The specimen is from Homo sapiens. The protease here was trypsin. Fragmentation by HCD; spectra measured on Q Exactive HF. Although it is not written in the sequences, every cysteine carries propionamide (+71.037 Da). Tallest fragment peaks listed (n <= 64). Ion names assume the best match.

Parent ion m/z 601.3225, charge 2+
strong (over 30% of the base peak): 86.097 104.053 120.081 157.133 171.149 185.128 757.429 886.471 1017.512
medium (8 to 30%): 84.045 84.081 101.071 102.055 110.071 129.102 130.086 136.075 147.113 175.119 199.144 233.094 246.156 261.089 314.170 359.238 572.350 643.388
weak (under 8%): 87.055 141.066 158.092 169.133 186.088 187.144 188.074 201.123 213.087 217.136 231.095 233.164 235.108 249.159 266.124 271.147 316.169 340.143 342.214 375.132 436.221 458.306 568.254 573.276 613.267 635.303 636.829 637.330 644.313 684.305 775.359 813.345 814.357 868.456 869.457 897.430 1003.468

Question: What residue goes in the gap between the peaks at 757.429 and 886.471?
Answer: The step is 129.042; glutamate (E) has residue mass 129.043 and matches it.

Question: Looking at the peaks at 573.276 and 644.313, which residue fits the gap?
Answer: Gap of 71.037 observed, consistent with residue mass 71.037 for alanine (A).

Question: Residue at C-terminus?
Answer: Arginine, symbol R.

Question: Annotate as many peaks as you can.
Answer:
175.119	y1 +R
246.156	y2 +A
757.429	y7
886.471	y8 +E
316.169	b3 +MAL
573.276	b5 +EQ
644.313	b6 +A
158.092	y1-NH3
868.456	y8-H2O
869.457	y8-NH3
84.045	Imm-E-H2O
86.097	Imm-L/I
101.071	Imm-Q
102.055	Imm-E
104.053	Imm-M

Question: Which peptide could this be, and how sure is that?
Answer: MALEQALQAAR
Confidence in the match: 0.99
Further peaks fit a co-eluting peptide: VVDLMAHMASK, 2+, precursor 601.31. Ions: y1 147.113, b2 199.144, b3 314.170, y4 436.221, y7 775.359, b8 897.430, y9 1003.468